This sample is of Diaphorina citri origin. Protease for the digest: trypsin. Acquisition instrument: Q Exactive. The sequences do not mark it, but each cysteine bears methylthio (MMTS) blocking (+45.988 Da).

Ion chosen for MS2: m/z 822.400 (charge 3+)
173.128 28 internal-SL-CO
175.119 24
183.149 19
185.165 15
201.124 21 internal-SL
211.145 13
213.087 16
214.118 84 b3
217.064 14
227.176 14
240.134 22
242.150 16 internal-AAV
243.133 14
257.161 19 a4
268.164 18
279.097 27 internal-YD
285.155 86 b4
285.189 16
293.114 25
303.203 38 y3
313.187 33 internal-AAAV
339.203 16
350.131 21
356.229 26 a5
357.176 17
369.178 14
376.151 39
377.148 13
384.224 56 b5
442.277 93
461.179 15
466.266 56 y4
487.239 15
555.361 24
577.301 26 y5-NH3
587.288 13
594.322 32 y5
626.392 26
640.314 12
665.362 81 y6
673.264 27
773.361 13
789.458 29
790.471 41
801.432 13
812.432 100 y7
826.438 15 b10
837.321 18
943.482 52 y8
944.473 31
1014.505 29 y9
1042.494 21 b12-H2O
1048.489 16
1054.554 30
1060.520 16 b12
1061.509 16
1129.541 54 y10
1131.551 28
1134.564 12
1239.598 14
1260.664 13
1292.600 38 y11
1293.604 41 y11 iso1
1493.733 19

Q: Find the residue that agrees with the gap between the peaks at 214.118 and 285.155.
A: The peaks are 71.037 apart, matching alanine (A) with residue mass 71.037.

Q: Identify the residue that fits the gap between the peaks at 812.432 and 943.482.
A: The observed gap, 131.050, agrees with the residue mass of methionine (M), 131.040.

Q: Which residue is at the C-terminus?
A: K = lysine.

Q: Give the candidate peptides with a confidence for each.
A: AAAAVGQSGLM[Oxidation]SLYDAMFAQYGVK [firm, 99%]

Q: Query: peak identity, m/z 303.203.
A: At m/z 303.203: y3, corresponding to the last 3 residues (GVK), charge 1+.

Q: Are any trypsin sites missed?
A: No, none.

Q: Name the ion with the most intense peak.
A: Identity of m/z 812.432: y7 - the last 7 residues (FAQYGVK), charge 1+.